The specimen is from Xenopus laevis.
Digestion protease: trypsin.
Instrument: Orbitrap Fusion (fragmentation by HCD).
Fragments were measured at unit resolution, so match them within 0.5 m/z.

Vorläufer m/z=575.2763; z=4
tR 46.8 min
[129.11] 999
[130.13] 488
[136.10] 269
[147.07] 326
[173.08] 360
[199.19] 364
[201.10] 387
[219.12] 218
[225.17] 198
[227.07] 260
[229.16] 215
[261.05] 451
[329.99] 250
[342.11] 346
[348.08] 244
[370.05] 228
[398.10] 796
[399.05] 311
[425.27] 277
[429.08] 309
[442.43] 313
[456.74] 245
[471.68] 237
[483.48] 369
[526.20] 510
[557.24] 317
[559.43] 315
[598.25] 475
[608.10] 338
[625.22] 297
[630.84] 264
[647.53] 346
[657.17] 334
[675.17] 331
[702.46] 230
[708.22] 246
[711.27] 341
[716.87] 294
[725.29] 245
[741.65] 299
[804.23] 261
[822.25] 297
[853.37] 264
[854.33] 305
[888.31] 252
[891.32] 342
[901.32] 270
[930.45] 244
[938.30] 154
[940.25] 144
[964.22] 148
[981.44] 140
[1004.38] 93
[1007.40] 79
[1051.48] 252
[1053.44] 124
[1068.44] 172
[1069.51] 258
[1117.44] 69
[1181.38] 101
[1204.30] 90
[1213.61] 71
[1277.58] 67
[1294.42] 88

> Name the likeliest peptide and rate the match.
#1 ISFGHIDM[+15.9949]SPESQDLQVHGGK (confidence 99%)

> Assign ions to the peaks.
129.11 y1-H2O, 147.07 y1, 173.08 a2, 201.10 b2, 261.05 y3, 348.08 b3, 398.10 y4, 625.22 y6, 647.53 y12 2+, 822.25 y15 2+, 853.37 y8, 901.32 b16 2+, 981.44 y9, 1004.38 b9, 1051.48 y10-NH3, 1068.44 y10, 1277.58 y12-NH3, 1294.42 y12

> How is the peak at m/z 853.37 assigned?
m/z 853.37 = y8; the last 8 residues (DLQVHGGK), charge 1+.

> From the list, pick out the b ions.
b2, b3, b9 and b16.

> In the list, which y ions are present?
y1, y3, y4, y6, y8, y9, y10, y12 and y15.